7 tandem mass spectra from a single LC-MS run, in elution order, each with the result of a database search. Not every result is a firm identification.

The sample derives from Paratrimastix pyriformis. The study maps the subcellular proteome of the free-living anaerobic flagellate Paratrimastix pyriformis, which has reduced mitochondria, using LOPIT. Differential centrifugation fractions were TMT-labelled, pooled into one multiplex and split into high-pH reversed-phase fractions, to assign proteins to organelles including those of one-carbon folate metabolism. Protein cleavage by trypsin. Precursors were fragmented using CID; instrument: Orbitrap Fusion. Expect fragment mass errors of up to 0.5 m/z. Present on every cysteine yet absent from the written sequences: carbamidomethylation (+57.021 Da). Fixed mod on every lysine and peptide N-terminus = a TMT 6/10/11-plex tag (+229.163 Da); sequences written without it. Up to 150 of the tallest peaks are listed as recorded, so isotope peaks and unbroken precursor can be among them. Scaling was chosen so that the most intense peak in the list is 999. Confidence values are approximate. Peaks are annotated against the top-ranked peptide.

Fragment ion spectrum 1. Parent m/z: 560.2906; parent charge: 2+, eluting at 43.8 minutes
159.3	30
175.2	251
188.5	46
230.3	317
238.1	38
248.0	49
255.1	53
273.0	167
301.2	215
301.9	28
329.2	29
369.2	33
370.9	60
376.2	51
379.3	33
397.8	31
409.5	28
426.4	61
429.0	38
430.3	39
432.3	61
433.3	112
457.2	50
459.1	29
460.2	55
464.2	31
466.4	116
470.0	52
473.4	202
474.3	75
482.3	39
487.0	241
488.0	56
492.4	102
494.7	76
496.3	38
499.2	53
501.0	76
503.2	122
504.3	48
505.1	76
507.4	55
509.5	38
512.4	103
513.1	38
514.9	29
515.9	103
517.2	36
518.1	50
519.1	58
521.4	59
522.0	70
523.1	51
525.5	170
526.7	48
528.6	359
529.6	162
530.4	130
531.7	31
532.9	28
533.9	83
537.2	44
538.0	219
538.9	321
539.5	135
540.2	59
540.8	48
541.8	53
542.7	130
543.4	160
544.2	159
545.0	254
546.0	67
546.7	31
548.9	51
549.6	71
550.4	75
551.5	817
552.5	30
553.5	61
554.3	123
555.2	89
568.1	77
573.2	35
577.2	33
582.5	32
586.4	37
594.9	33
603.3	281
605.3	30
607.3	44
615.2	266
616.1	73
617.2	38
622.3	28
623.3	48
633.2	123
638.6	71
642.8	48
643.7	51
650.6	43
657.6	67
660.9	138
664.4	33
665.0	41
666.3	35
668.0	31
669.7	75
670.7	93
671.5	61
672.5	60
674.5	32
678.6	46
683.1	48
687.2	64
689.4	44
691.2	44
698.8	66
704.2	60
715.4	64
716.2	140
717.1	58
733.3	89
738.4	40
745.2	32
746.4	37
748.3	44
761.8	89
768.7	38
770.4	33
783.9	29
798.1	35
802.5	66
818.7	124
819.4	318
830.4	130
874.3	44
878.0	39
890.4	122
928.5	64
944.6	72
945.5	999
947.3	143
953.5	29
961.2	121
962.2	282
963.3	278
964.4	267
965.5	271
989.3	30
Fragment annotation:
* 175.2 = y1 +R
* 633.2 = y5
* 819.4 = y6 +W
* 301.2 = b1 +A
* 615.2 = b3 +WQ
* 716.2 = b4 +T
* 830.4 = b5 +N
* 945.5 = b6 +D
* 928.5 = b6-17
* 273.0 = y2-17 or a1
* 551.5 = parent-18^2
* 616.1 = b3 13C
* 717.1 = b4 13C
Best candidate: AWQTNDR, 85%
Molecular formula: C45[13C]4H75N14[15N]O15
Mass error: -0.5 ppm
Residues whose order the peaks leave open: none

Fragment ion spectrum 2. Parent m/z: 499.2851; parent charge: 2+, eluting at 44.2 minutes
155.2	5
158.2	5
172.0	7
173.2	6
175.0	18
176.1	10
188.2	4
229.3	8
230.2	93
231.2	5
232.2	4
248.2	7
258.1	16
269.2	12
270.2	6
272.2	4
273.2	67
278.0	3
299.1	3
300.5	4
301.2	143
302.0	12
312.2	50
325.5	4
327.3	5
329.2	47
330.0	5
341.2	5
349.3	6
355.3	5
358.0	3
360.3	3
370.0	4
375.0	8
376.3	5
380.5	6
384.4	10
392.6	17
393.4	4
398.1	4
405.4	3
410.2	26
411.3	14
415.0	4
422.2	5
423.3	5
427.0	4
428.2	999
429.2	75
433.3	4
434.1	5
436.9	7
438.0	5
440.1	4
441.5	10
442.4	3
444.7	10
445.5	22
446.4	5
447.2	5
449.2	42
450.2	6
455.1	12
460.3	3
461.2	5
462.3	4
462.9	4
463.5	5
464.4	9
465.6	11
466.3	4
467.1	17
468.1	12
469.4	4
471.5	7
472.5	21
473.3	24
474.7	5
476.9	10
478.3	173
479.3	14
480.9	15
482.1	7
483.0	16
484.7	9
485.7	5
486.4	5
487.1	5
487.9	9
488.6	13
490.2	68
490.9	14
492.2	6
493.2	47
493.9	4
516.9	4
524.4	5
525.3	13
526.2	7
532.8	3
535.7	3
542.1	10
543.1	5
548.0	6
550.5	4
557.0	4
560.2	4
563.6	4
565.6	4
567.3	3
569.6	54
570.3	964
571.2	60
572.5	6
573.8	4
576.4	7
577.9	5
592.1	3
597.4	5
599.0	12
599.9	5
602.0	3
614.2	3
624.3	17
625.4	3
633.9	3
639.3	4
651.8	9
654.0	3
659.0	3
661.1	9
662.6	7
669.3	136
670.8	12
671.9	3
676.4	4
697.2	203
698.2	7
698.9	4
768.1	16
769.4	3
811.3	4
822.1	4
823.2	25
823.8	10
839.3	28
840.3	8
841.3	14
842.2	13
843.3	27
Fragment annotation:
* 329.2 = y3 +PGR
* 428.2 = y4 +V
* 697.2 = y7 +PGD
* 301.2 = b1 +A
* 570.3 = b4 +PGD
* 669.3 = b5 +V
* 312.2 = y3-17
* 410.2 = y4-18
* 273.2 = a1
* 490.2 = parent-18^2
* 429.2 = y4 13C
* 571.2 = b4 13C
* 698.2 = y7 13C
Best candidate: APGDVPGR, 80%

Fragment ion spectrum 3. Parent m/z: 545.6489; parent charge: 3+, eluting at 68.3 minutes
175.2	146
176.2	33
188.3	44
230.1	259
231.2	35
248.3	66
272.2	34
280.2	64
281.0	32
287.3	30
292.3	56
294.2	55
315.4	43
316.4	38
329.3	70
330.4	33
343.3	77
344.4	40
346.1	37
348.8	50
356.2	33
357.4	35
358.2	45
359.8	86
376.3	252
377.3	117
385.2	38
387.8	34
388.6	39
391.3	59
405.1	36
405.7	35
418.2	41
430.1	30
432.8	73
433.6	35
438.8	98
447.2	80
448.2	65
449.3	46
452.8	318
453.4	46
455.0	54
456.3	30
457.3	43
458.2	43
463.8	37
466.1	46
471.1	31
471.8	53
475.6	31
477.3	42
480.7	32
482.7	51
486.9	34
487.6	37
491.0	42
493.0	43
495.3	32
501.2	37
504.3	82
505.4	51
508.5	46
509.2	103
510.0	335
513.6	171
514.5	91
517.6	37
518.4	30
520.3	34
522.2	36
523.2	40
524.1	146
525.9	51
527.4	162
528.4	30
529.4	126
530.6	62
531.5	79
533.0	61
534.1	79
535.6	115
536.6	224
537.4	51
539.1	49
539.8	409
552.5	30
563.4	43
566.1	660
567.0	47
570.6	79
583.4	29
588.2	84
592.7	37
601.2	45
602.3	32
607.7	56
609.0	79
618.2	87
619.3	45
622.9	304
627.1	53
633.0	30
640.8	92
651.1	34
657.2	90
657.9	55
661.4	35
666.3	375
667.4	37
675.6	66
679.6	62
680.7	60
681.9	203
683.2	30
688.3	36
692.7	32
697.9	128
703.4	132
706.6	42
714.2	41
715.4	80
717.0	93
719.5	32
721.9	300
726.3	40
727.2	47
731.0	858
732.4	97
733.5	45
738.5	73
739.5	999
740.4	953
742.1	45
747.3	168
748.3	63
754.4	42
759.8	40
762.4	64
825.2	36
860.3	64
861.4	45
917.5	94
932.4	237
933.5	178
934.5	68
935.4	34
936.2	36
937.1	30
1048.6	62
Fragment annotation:
* 175.2 = y1 +R
* 504.3 = y4 +LSE
* 618.2 = y5 +N
* 917.5 = y8 +GEL
* 1048.6 = y9 +M
* 359.8 = b2^2 +KM
* 452.8 = b4^2 +GE
* 509.2 = b5^2 +L
* 566.1 = b6^2 +N
* 622.9 = b7^2 +L
* 666.3 = b8^2 +S
* 731.0 = b9^2 +E
* 721.9 = b9-18^2
* 539.8 = parent-18^3
* 619.3 = y5 13C
Best candidate: KMGELNLSER, 98%
Molecular formula: C64[13C]8H125N17[15N]2O21S
Mass error: +1.3 ppm
Residues whose order the peaks leave open: G3-E4

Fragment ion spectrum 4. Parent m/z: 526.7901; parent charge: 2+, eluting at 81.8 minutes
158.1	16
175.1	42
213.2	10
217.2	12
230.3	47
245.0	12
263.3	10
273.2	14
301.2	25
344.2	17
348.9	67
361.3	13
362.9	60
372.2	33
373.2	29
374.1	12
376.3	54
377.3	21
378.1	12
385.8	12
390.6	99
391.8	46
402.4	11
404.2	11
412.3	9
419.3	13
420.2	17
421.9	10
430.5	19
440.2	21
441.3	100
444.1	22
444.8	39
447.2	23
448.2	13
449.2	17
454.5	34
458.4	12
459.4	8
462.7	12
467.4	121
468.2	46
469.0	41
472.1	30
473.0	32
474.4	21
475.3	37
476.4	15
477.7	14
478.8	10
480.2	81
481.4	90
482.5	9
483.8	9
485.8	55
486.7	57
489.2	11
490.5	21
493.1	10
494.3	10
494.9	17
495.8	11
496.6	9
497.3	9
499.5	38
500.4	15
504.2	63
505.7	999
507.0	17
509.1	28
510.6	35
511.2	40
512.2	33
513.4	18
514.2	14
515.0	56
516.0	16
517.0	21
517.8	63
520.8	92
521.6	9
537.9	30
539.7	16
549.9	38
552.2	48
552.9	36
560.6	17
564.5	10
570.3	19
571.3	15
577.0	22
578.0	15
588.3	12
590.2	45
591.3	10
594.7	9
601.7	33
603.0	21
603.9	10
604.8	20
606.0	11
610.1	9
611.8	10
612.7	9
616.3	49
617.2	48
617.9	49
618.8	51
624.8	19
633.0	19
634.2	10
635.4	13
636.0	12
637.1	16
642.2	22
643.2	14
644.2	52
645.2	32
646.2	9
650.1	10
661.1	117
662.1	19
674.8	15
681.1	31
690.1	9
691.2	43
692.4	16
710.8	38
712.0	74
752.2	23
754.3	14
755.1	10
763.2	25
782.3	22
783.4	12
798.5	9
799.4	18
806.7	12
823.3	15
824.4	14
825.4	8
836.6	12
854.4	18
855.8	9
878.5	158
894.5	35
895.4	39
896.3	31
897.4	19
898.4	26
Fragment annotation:
* 175.1 = y1 +R
* 301.2 = b1 +A
* 372.2 = b2 +A
* 616.3 = b4 +PF
* 878.5 = b6 +FD
* 441.3 = a3
Best candidate: AAPFFDR, 65%

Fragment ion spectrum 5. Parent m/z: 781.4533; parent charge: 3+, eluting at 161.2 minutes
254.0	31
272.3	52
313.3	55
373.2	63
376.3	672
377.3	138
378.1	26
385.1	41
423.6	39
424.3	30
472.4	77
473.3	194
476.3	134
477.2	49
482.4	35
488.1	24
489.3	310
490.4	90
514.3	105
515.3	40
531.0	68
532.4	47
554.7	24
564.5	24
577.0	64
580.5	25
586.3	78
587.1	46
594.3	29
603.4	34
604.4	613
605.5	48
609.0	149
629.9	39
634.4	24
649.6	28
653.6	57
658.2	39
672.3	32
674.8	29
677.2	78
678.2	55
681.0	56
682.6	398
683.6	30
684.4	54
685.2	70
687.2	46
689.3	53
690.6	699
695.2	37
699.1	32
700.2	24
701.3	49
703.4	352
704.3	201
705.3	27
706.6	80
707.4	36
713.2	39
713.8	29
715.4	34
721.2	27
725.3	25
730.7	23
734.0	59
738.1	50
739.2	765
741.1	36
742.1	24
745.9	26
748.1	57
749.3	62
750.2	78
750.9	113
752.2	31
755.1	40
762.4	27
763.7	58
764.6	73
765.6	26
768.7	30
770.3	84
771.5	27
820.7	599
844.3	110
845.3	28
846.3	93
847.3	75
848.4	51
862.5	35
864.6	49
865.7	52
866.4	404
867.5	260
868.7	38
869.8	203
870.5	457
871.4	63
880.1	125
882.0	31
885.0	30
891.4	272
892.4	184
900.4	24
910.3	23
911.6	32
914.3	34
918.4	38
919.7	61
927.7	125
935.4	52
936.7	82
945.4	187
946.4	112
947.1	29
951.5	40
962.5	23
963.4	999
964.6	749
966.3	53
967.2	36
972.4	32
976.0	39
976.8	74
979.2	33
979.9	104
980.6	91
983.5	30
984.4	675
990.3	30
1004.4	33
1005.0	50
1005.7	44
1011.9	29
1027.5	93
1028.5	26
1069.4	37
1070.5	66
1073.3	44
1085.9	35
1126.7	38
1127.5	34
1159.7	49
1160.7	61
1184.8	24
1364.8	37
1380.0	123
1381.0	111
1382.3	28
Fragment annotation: no ion series assigned
Best candidate: unidentified

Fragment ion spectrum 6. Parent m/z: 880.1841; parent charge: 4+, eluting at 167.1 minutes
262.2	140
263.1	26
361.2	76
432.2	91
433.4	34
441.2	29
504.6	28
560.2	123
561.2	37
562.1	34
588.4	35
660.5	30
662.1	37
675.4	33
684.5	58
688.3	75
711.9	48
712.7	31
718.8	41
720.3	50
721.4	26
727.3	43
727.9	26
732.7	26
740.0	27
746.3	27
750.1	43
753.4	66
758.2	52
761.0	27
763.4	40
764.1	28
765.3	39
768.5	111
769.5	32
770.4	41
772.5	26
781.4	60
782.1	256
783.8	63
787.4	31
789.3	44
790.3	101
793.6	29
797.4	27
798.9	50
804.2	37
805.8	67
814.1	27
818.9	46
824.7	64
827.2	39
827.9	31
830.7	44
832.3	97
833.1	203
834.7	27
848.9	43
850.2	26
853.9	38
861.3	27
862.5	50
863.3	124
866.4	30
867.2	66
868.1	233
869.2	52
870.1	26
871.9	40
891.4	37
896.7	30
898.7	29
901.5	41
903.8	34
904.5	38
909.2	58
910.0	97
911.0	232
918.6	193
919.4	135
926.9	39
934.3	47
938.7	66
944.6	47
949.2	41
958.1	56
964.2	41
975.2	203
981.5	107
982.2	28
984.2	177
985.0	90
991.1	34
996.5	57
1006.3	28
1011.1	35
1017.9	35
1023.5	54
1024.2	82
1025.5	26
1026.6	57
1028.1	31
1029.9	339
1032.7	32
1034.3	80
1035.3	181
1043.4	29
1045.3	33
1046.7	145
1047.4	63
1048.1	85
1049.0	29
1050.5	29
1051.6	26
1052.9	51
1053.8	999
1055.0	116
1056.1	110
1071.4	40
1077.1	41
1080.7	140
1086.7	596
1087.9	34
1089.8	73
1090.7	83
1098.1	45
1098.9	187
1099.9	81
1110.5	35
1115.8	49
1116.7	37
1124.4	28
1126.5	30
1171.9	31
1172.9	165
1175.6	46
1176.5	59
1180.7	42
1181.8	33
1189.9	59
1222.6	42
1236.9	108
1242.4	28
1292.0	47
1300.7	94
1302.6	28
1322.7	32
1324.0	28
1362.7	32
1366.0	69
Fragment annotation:
* 262.2 = y2 +SR
* 432.2 = y4 +AV
* 918.6 = y8
* 1046.7 = y9 +Q
* 1322.7 = y11 +FE
* 768.5 = b12^2
* 868.1 = b14^2 +QA
* 984.2 = b16^2 +TM
* 1098.9 = b18^2 +TQ
* 1236.9 = b20^2 +FE
* 1300.7 = b21^2 +Q
* 975.2 = b16-18^2
* 919.4 = y8 13C
Best candidate: LAQVEADVDHEVQATMTQFEQETQQAVSR, 99%
Molecular formula: C145[13C]4H238N41[15N]O54S
Mass error: +2.2 ppm
Residues whose order the peaks leave open: L1-V12, Q13-A14, T15-M16, T17-Q18, F19-E20, E22-Q25, A26-V27, S28-R29

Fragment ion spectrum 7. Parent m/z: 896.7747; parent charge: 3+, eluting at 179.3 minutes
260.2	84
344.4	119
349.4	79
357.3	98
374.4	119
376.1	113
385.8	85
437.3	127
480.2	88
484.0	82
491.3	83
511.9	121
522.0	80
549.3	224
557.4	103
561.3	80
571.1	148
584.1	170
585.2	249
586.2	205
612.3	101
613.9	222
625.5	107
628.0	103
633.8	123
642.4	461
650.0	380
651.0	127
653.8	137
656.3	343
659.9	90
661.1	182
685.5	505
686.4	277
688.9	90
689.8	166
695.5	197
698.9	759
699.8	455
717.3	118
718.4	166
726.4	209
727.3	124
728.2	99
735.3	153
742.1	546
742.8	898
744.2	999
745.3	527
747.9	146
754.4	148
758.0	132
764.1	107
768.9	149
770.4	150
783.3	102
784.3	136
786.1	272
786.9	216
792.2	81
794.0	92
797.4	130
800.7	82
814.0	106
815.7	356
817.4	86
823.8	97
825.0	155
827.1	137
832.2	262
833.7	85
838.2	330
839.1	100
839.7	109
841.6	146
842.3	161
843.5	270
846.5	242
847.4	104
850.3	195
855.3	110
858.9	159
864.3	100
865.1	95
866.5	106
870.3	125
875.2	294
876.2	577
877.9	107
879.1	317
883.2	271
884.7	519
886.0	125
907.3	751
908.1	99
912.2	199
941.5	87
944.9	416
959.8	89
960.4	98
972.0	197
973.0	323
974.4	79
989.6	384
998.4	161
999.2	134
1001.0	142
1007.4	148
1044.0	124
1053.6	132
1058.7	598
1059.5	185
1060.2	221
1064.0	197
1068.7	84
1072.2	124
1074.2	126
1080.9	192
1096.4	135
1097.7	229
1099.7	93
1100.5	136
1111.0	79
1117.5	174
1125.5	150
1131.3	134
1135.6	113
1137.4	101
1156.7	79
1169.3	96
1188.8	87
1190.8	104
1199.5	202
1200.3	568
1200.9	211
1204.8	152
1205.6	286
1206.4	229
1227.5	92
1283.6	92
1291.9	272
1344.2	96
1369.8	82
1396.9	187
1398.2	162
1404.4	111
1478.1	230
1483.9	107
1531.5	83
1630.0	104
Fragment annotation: no ion series assigned
Best candidate: no peptide assigned